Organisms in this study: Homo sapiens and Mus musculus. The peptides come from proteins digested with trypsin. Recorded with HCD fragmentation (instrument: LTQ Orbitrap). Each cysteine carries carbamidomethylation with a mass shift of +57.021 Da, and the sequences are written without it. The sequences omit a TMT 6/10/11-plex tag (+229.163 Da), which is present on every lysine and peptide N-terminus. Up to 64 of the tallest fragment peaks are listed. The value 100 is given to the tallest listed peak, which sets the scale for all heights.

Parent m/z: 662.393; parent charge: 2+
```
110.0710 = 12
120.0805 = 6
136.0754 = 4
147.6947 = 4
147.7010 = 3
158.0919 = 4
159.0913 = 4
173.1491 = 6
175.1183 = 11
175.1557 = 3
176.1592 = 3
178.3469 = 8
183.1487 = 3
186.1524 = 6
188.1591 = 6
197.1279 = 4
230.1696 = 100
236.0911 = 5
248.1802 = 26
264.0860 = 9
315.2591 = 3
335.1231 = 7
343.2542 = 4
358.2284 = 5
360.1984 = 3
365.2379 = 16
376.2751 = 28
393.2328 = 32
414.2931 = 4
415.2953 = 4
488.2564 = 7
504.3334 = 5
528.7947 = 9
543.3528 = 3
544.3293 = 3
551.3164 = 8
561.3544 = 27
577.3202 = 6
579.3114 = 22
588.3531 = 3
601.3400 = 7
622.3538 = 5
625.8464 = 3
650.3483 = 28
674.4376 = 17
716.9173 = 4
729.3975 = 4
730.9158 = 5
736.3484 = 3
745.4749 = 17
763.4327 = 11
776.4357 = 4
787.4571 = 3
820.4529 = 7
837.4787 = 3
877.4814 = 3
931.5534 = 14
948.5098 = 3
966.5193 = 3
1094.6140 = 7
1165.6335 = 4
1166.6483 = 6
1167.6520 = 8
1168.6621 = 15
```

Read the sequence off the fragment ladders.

With a charge of 2+, the precursor at m/z 662.393 amounts to 1322.771 Da as a neutral molecule.

From the C-terminus, the y series, with water plus one proton (19.018) as its origin:
y1 376.2751: +357.2573 = K(+229.16)
y2 504.3334: +128.0583 = Q
y3 561.3544: +57.0210 = G
y4 674.4376: +113.0832 = L/I
y5 745.4749: +71.0373 = A
y6 931.5534: +186.0785 = W
Remaining mass between the last y ion and MH+: 392.23 = Y with the terminal +229.16

b series, reading in from the N-terminus, initial value a proton (1.007):
b1 393.2328: +392.2255 = Y with the terminal +229.16
b2 579.3114: +186.0786 = W
b3 650.3483: +71.0369 = A
b4 763.4327: +113.0844 = L/I
b5 820.4529: +57.0202 = G
b6 948.5098: +128.0569 = Q
Difference between MH+ less water and the last b ion: 357.26 = K(+229.16)

The spectrum is assigned to YWALGQK, calculated mass 1322.775 Da. The masses do not tell L from I, so that choice is not read from the ladders.

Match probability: 0.99
Identified fragments:
- y1, 376.2751
- y2, 504.3334
- y3, 561.3544
- y4, 674.4376
- y5, 745.4749
- y6, 931.5534
- b1, 393.2328
- b2, 579.3114
- b3, 650.3483
- b4, 763.4327
- b5, 820.4529
- b6, 948.5098
- y3-NH3, 544.3293
- a1, 365.2379
- a2, 551.3164
- a3, 622.3538
- immonium Y, 136.0754
- immonium W, 159.0913
- tag ion, 230.1696